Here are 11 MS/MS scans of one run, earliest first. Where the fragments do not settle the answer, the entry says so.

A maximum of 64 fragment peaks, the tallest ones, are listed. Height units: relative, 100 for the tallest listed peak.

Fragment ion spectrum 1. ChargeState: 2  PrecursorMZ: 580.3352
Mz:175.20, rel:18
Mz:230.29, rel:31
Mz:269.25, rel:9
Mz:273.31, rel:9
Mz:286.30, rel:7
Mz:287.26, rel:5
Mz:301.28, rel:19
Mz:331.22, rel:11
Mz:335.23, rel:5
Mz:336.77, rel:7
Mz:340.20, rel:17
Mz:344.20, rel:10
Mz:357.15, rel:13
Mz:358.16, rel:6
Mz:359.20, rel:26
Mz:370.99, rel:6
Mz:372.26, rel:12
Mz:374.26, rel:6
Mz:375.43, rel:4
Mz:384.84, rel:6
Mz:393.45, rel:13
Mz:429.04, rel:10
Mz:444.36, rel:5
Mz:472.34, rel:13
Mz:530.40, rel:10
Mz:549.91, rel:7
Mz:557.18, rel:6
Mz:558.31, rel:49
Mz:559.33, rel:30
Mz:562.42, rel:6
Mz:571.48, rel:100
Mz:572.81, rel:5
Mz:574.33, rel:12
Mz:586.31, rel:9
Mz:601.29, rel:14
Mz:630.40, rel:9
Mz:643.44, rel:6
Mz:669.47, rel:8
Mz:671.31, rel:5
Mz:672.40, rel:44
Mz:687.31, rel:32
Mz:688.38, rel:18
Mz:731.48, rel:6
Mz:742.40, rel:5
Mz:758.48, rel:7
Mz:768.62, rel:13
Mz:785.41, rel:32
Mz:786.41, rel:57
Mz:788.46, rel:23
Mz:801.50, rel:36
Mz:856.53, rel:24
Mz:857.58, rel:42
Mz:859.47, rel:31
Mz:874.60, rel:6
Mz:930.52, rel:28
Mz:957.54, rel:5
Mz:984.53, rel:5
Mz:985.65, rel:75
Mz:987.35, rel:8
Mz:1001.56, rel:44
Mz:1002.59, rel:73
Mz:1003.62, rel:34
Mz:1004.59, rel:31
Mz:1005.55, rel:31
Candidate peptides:
  [TMT6plex]-ELNTVAQR - 0.95
Explained intensity: 43%
Backbone bonds with an ion: 7 of 7
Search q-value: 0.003
From protein: Growth hormone regulated TBC protein 1 A (PAPYR_10206, A0ABQ8U6H7)
Observed mass: 1158.656 Da
Identified fragments:
y1	175.20
y2-NH3	286.30
a1	331.22
y3-NH3	357.15
b1	359.20
y3	374.26
a2	444.36
b2	472.34
y5-NH3	557.18
a3	558.31
precursor-H2O 2+	571.48
y5	574.33
b3	586.31
b4-H2O	669.47
y6-NH3	671.31
b4	687.31
a5	758.48
b5	786.41
y7	801.50
b6	857.58
a7	957.54
b7	985.65

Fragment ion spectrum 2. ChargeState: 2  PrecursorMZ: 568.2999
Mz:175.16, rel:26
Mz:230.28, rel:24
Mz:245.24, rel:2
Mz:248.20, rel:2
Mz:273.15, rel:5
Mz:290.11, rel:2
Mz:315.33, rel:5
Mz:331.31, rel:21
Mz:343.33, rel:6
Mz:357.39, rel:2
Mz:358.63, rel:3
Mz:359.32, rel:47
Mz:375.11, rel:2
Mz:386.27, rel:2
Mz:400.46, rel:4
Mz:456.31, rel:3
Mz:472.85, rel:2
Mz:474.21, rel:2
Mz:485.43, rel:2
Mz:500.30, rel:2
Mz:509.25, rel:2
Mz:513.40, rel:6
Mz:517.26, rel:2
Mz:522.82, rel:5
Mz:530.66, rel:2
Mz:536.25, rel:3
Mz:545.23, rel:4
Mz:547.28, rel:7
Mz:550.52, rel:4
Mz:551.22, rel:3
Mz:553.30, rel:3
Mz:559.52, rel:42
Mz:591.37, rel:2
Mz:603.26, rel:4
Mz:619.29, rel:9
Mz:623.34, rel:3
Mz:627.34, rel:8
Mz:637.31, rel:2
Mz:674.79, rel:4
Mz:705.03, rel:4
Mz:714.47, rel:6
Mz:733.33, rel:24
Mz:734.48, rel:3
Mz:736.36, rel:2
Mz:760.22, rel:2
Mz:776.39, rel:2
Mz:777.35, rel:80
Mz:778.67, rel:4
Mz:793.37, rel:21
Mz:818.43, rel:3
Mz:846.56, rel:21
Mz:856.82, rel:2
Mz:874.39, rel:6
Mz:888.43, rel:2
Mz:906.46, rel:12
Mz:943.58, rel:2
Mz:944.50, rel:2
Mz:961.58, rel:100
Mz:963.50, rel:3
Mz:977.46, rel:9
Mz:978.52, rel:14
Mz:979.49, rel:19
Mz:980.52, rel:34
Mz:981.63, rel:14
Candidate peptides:
  [TMT6plex]-EPYNIDR - 0.85
  something unlisted - 0.15
Explained intensity: 58%
Backbone bonds with an ion: 6 of 6
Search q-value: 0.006
From protein: Selenide (PAPYR_6069, A0ABQ8UND8)
Observed mass: 1134.585 Da
Identified fragments:
y1	175.16
y2-NH3	273.15
a1	331.31
b1	359.32
y3-NH3	386.27
b2	456.31
y4-NH3	500.30
precursor-H2O 2+	559.52
b3	619.29
b4	733.33
b4 iso1	734.48
y6	777.35
b5	846.56
b6-NH3	944.50
b6	961.58

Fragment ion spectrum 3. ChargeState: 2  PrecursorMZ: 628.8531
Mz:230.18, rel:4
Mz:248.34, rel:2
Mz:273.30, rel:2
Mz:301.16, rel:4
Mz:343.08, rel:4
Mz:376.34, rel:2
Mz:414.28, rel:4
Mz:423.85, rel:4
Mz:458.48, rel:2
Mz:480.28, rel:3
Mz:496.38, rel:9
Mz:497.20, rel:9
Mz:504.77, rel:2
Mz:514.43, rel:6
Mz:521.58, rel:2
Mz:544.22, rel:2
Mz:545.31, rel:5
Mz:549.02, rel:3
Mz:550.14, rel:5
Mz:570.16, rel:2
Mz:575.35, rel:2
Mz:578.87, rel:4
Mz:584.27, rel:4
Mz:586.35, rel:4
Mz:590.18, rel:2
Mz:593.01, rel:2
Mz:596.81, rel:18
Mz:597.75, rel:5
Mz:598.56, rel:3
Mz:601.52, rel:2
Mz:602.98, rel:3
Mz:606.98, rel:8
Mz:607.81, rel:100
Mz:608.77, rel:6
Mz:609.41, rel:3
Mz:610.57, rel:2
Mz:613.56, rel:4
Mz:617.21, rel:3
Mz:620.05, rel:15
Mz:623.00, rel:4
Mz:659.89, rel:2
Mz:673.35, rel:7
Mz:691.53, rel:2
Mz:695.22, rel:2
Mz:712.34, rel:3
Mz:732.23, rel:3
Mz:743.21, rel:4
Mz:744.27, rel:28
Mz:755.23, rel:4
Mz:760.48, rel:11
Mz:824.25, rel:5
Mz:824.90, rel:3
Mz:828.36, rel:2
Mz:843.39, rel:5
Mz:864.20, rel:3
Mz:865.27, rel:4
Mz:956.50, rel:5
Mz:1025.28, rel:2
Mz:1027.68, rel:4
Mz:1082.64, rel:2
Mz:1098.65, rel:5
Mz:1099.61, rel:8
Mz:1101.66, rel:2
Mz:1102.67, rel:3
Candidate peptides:
  [TMT6plex]-ALMQSPPQR - 0.95
Explained intensity: 18%
Backbone bonds with an ion: 6 of 8
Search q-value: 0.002
From protein: Uncharacterized protein (PAPYR_3617, A0ABQ8UM23)
Observed mass: 1255.692 Da
Identified fragments:
b1	301.16
b2	414.28
y4-NH3	480.28
b3	545.31
y5	584.27
precursor-H2O 2+	620.05
b4	673.35
y6	712.34
b5	760.48
y7	843.39
y8	956.50
b8	1082.64

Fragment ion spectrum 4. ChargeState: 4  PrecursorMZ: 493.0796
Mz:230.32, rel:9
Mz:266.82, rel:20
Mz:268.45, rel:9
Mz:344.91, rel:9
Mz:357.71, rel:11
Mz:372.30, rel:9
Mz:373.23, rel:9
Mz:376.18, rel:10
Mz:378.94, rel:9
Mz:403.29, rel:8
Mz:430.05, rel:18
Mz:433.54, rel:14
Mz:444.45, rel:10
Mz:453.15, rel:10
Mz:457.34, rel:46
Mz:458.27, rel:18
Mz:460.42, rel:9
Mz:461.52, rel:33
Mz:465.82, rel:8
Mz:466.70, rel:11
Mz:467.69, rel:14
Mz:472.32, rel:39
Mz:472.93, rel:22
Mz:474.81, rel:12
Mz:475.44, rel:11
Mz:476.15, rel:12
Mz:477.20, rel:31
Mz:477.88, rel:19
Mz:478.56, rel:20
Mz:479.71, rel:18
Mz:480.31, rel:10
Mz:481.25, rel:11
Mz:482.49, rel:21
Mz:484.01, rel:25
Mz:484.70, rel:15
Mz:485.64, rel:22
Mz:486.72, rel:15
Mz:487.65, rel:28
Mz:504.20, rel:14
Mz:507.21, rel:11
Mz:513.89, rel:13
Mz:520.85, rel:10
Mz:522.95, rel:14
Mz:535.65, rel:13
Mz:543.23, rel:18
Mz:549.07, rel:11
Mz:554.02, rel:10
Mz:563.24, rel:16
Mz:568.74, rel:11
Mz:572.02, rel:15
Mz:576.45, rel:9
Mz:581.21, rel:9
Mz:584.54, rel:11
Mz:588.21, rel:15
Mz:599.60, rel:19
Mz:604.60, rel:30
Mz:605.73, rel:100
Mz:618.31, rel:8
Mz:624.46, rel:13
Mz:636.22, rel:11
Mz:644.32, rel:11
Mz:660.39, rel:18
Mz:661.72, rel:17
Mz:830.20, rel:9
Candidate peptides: no reliable match
Observed mass: 1968.289 Da

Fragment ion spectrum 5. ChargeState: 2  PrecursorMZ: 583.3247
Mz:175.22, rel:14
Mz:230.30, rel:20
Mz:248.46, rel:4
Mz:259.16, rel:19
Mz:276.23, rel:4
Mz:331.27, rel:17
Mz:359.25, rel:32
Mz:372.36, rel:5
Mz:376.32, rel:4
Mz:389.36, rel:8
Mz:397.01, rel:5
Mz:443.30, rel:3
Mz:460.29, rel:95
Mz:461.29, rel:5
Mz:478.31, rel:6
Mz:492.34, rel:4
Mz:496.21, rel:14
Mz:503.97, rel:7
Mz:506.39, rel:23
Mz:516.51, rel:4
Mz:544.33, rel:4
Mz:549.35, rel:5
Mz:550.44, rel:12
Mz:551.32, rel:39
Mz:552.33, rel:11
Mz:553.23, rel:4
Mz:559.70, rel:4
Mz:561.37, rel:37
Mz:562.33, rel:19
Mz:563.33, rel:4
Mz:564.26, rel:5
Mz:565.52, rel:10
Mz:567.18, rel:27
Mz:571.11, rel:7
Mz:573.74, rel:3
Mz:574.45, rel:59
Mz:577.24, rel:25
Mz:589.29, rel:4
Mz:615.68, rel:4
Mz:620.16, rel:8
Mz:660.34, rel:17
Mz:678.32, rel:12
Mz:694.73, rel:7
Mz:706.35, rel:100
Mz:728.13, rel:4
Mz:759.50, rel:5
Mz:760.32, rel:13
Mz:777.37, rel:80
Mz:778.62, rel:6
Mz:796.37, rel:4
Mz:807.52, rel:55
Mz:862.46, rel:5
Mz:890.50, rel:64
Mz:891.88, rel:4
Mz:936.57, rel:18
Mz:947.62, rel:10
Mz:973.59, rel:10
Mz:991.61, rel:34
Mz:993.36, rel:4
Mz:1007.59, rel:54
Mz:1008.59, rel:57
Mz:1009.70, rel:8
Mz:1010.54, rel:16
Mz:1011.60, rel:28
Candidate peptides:
  [TMT6plex]-EFAEAITR - 0.98
Explained intensity: 58%
Backbone bonds with an ion: 7 of 7
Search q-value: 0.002
From protein: UDP-glycosyltransferase TURAN (PAPYR_6104, A0ABQ8ULF1)
Observed mass: 1164.635 Da
Identified fragments:
y1	175.22
y2-NH3	259.16
y2	276.23
a1	331.27
b1	359.25
y3	389.36
y4-NH3	443.30
y4	460.29
y4 iso1	461.29
a2	478.31
b2	506.39
a3	549.35
precursor-H2O 2+	574.45
b3	577.24
y5	589.29
y6	660.34
b4	706.35
b5-H2O	759.50
b5	777.37
y7	807.52
a6	862.46
b6	890.50
b7-H2O	973.59
b7	991.61

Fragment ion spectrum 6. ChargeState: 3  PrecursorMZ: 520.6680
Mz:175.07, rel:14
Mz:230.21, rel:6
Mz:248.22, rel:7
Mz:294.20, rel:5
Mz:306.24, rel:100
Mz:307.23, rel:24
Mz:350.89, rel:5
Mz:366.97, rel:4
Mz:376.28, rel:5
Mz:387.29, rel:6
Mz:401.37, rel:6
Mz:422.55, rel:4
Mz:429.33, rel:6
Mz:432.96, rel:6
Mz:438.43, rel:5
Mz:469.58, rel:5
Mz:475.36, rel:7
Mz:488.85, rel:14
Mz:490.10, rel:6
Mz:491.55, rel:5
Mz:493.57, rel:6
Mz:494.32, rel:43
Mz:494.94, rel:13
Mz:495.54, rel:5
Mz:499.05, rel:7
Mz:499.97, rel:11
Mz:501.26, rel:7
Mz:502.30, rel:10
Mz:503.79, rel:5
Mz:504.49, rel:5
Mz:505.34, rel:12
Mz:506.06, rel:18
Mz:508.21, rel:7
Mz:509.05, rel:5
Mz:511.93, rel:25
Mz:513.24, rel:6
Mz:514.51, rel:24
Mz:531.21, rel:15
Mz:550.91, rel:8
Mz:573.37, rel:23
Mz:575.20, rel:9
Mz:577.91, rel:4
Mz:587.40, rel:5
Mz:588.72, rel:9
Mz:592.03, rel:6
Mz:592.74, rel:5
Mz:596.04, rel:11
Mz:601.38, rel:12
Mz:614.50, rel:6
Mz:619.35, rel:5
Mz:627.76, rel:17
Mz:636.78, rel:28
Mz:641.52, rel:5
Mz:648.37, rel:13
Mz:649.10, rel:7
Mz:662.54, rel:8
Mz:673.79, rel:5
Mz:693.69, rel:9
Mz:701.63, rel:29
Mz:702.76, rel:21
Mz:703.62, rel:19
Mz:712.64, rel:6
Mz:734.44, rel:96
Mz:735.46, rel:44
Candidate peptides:
  [TMT6plex]-K[TMT6plex]LTADLTALR - 0.90
Explained intensity: 16%
Backbone bonds with an ion: 6 of 9
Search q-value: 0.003
From protein: Uncharacterized protein (PAPYR_6897, A0ABQ8UGV2)
Observed mass: 1558.982 Da
Identified fragments:
y1	175.07
b5 2+	494.32
b6 2+	550.91
y5	573.37
b1	587.40
b7 2+	601.38
b8 2+	636.78
b9 2+	693.69

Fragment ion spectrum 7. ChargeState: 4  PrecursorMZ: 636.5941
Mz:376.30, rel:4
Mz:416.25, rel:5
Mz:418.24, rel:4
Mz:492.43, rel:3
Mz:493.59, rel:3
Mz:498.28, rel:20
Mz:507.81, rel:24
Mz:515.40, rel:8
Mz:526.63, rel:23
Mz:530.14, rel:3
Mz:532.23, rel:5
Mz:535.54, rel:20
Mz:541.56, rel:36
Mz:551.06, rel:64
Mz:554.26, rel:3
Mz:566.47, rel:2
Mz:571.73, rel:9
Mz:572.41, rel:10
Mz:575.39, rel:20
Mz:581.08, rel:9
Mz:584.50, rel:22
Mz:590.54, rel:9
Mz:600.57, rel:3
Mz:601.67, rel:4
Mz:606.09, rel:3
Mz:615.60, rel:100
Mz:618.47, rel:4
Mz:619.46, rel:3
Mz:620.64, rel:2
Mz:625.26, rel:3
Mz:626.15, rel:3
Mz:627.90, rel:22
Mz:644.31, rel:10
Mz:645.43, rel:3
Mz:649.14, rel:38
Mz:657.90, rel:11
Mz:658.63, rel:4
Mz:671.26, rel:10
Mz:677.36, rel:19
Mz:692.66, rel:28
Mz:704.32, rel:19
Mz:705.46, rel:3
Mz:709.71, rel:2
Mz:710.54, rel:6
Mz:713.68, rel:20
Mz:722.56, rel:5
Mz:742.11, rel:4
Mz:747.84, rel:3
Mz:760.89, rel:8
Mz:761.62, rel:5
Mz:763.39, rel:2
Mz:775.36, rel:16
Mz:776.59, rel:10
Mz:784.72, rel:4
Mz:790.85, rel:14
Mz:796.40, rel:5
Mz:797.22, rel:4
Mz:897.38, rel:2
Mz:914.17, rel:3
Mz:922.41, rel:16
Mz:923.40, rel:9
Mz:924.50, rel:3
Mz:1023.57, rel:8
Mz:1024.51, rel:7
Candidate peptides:
  [TMT6plex]-GMPLK[TMT6plex]DEPGHTFMEVLQR - 0.98
Explained intensity: 52%
Backbone bonds with an ion: 9 of 17
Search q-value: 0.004
From protein: Amidohydrolase family protein (PAPYR_5732, A0ABQ8UP84)
Observed mass: 2542.347 Da
Identified fragments:
y3	416.25
b2	418.24
b10 3+	507.81
y4 or b3	515.40
b11 3+	541.56
b6 2+	551.06
y9 2+	581.08
b12 3+	590.54
b7 2+	615.60
y5	644.31
y5 iso1	645.43
y11 2+	657.90
y15 3+ or b14 3+	677.36
b9 2+	692.66
b10 2+	760.89
y6	775.36
y7	922.41
y7 iso1	923.40
y8	1023.57
y8 iso1	1024.51

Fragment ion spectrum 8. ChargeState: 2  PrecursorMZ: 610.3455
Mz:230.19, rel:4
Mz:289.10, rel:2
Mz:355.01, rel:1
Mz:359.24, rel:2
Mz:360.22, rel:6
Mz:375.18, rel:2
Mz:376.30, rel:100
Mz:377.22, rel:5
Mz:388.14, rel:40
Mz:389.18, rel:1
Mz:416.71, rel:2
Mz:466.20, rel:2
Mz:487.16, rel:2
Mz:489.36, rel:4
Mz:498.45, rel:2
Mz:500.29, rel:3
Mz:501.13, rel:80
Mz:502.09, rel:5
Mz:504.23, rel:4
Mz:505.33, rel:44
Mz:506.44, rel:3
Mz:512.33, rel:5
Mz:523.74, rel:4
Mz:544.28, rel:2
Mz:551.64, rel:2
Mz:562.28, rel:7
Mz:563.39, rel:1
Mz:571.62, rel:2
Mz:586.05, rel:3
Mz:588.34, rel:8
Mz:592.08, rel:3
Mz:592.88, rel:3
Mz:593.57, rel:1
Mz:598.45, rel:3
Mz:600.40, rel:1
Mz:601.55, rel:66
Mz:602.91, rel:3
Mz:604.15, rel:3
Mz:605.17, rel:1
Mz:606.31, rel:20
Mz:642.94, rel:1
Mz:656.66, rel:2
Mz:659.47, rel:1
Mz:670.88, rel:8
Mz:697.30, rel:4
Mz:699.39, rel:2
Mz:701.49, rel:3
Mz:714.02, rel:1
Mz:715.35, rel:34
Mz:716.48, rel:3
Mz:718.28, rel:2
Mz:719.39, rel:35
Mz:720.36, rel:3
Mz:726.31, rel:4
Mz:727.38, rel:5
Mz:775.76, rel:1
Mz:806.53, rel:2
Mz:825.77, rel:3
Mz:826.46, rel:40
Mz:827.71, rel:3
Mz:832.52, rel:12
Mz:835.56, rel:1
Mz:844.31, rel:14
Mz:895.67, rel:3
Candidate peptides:
  [Acetyl]-MDVLITEK[TMT6plex] - 0.95
Explained intensity: 82%
Backbone bonds with an ion: 5 of 7
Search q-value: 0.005
From protein: MYND-type domain-containing protein (PAPYR_369, A0ABQ8UVK3)
Observed mass: 1218.676 Da
Identified fragments:
y1	376.30
y1 iso1	377.22
b3	388.14
b3 iso1	389.18
y5 2+	416.71
b4	501.13
b4 iso1	502.09
y2	505.33
y2 iso1	506.44
y3-H2O	588.34
precursor-H2O 2+	601.55
y3	606.31
b6-H2O	697.30
y4-H2O	701.49
b6	715.35
b6 iso1	716.48
y4	719.39
y4 iso1	720.36
b7-H2O	826.46
y5	832.52
b7	844.31

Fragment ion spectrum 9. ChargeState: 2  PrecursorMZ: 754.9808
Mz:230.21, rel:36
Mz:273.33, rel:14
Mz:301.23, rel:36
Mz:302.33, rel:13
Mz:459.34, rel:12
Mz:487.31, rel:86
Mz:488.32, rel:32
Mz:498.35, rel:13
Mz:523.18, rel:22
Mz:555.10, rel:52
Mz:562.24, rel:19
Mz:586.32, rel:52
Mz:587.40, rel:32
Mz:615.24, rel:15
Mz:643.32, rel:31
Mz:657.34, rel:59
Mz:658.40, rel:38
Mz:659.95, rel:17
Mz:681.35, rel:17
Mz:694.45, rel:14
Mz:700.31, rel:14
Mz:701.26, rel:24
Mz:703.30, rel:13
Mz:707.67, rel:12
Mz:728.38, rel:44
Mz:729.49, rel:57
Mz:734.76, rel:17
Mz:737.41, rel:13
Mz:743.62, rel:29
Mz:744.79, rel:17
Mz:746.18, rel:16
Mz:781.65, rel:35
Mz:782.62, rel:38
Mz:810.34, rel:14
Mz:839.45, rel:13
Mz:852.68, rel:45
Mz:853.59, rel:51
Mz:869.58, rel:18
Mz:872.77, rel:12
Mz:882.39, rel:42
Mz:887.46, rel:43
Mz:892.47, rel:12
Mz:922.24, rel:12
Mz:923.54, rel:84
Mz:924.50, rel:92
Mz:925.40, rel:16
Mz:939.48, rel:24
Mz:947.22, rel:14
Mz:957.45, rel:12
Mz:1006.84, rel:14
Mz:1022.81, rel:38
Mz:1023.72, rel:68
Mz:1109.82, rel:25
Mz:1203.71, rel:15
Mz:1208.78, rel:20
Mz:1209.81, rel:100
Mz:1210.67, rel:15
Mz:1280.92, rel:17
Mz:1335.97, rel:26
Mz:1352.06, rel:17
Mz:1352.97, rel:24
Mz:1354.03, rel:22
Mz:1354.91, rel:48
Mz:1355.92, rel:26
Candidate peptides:
  [TMT6plex]-AWVAAPLLGLLR - 0.70
  something unlisted - 0.30
Observed mass: 1507.947 Da
Identified fragments:
a1	273.33
b1	301.23
a2	459.34
b2	487.31
b2 iso1	488.32
b3	586.32
b4	657.34
a5	700.31
b5	728.38
precursor-H2O 2+	746.18
y7	781.65
y8	852.68
y9	923.54
y10	1022.81
b10-H2O	1203.71
y11	1208.78

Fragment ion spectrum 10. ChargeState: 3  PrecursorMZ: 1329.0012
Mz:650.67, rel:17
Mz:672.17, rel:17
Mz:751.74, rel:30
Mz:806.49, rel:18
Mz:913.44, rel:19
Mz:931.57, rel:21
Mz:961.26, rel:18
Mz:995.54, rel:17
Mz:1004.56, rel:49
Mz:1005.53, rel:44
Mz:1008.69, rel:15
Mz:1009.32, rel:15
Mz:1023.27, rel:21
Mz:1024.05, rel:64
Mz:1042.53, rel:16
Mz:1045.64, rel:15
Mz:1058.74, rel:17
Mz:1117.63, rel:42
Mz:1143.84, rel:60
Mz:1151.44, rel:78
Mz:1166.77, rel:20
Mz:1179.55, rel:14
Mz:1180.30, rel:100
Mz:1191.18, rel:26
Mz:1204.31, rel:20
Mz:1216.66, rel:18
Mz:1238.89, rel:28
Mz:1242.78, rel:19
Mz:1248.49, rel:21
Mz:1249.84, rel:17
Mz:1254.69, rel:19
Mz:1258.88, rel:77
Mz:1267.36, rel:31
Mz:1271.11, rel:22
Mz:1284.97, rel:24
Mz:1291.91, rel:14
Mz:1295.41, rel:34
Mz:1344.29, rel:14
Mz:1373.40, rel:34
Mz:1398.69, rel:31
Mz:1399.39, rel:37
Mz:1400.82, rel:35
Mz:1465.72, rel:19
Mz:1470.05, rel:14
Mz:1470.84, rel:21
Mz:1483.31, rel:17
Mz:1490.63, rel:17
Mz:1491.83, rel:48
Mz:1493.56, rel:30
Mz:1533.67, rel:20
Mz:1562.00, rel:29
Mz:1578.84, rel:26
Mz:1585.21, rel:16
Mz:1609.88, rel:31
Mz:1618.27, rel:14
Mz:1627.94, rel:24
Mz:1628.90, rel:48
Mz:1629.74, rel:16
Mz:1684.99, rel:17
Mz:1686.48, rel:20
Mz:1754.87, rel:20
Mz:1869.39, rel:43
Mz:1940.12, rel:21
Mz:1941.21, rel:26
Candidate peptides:
  [TMT6plex]-DFC[Carbamidomethyl]VLGSSFGVASAGPSAGPSLNSPYLLSIDQTLDGR - 0.90
Explained intensity: 28%
Backbone bonds with an ion: 11 of 36
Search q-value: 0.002
From protein: Ribosomal RNA processing protein 36 (PAPYR_2687, A0ABQ8UNV0)
Observed mass: 3983.982 Da
Identified fragments:
y9	1004.56
b7	1008.69
y10	1117.63
y22 2+	1151.44
y23 2+	1179.55
b9	1242.78
b24 2+	1248.49
y25-H2O 2+	1249.84
y25 2+	1258.88
b11	1398.69
b14-H2O	1609.88
y33 2+	1618.27
b14	1627.94
b15	1684.99
b18	1940.12
b18 iso1	1941.21

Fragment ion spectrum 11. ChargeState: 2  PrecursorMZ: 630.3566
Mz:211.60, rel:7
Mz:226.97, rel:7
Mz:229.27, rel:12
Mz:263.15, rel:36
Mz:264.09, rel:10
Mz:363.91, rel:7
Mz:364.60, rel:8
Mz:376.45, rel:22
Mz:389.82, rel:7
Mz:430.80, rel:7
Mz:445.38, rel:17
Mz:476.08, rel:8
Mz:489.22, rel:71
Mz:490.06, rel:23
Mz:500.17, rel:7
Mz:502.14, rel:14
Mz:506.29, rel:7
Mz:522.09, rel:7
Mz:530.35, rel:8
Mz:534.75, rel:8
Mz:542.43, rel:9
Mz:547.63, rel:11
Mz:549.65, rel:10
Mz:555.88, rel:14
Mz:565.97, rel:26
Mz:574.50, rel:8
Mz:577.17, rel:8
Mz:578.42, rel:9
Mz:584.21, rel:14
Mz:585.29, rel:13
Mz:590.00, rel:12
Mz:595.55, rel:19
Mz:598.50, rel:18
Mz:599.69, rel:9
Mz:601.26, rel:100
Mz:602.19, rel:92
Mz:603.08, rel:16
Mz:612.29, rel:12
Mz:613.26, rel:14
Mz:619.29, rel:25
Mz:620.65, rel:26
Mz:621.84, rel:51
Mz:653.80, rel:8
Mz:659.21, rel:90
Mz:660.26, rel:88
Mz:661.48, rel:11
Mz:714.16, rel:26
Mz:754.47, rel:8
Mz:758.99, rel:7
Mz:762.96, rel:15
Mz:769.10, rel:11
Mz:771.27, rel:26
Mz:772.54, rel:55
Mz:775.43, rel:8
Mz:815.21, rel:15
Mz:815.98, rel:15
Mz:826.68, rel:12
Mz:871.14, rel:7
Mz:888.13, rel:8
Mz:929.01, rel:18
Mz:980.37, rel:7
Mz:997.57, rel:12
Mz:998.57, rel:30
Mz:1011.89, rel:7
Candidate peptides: unidentified
Observed mass: 1258.699 Da

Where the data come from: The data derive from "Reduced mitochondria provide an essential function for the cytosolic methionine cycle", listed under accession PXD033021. organism=Paratrimastix pyriformis. Conditions of this sample: material: cells; tmt channels: differential centrifugation subcellular fractions (LOPIT). Protease: trypsin. Run on Orbitrap Fusion, fragmented with CID. The fragment scans are low resolution (about ±0.5 m/z).